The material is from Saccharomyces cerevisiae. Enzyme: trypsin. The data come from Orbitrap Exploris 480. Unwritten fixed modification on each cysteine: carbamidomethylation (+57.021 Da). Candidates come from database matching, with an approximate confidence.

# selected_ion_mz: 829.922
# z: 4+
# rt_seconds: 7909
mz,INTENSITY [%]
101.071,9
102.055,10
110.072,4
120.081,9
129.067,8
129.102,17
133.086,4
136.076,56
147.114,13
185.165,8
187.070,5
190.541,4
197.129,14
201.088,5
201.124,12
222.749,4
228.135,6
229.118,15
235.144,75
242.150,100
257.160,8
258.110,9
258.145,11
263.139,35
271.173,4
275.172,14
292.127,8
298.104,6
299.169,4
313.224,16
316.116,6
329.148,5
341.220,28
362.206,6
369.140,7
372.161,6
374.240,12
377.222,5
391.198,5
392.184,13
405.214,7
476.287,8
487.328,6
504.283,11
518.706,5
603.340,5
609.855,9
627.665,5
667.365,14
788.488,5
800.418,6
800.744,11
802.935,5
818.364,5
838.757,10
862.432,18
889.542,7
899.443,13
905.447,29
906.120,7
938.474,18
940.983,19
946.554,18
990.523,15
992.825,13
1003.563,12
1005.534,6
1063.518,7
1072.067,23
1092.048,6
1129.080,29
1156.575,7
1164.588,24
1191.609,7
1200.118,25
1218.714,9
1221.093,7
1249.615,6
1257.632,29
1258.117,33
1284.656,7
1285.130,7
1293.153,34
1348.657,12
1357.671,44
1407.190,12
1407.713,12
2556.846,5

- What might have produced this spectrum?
  GALVYVEADAANYVFERDDGSKGTTLSLVQK (high)

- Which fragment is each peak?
  a2 (101.071), imm E (102.055), imm F (120.081), b2 (129.067), y1-H2O (129.102), imm Y (136.076), y1 (147.114), AD internal (187.070), EA internal (201.088), LS internal (201.124), VQ internal (228.135), VE internal (229.118), VY-CO internal (235.144), b3 (242.150), y2-H2O (257.160), ADA internal (258.110), y2-NH3 (258.145), VY internal (263.139), y2 (275.172), EAD-H2O internal (298.104), a4 (313.224), EAD internal (316.116), ADAA internal (329.148), b4 (341.220), VYV internal (362.206), y3 (374.240), YVE internal (392.184), a5 (476.287), y4 (487.328), b5 (504.283), y12++ (609.855), y17+++ (627.665), y13++ (667.365), y7 (788.488), y22+++ (800.418), y15++ (802.935), y23+++ (838.757), y24+++ (862.432), y8 (889.542), y25+++ (905.447), y26+++ (938.474), y17++ (940.983), y9 (946.554), y18++ (990.523), y27+++ (992.825), y19++ (1072.067), y20++ (1129.080), b12-H2O (1156.575), y21++ (1164.588), y22-NH3++ (1191.609), y22++ (1200.118), y12 (1218.714), y23++ (1257.632), y24-NH3++ (1284.656), y24++ (1293.153), y25-H2O++ (1348.657), y25++ (1357.671), y26++ (1407.190)